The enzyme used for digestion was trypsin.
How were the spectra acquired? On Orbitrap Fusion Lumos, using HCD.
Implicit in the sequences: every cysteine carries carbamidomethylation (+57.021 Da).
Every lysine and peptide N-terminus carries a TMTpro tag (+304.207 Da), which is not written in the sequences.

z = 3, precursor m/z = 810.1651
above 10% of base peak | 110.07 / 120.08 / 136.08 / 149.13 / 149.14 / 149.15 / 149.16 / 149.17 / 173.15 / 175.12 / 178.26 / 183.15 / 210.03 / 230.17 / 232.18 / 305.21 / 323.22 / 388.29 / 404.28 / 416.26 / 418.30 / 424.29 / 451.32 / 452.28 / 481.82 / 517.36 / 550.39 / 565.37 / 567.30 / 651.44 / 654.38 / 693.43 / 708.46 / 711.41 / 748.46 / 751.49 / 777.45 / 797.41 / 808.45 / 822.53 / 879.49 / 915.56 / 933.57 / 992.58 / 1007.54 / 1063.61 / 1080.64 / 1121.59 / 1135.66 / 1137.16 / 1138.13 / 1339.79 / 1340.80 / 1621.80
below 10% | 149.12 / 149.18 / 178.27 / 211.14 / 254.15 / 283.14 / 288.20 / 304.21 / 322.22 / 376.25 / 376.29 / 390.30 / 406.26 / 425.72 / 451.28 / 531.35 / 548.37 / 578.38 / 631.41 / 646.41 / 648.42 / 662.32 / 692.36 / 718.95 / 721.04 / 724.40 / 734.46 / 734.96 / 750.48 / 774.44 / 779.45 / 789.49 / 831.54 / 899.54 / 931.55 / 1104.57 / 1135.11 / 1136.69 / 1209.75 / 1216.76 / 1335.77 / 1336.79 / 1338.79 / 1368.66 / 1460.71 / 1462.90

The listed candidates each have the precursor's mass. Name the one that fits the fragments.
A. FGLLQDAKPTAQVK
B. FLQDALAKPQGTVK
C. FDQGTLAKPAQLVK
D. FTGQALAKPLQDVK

B, i.e. FLQDALAKPQGTVK. The matched b and y ions number 3 for A, 14 for B, 4 for C and 3 for D.

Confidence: 0.99
Peak labels:
451.32 → y1
550.39 → y2
651.44 → y3
708.46 → y4
933.57 → y6
718.95 → y8^2
452.28 → b1
565.37 → b2
693.43 → b3
808.45 → b4
879.49 → b5
992.58 → b6
1063.61 → b7
748.46 → b8^2
915.56 → y6-18
424.29 → a1
283.14 → internal PQG
120.08 → imm(F)
305.21 → intact tag